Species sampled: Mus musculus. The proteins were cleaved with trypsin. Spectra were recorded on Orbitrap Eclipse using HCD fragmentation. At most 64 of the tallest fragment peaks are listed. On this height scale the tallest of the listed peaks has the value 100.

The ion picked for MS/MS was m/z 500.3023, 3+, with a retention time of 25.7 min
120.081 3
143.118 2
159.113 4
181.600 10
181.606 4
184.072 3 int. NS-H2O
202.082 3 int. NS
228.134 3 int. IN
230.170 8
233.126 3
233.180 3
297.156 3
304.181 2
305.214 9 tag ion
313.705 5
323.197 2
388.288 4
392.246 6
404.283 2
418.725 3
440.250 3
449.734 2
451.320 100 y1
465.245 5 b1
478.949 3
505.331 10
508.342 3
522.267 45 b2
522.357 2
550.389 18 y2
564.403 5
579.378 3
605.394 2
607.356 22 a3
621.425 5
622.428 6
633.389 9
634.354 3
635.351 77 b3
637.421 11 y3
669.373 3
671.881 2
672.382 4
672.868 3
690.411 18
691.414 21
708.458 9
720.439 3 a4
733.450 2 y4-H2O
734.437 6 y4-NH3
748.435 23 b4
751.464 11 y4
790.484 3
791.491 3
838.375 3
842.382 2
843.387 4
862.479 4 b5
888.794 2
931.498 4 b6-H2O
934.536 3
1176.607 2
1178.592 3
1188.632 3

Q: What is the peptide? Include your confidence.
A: (+304.21)-C(+57.02)GLINSVK(+304.21) (99%)

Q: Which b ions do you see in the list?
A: b1, b2, b3, b4 and b5.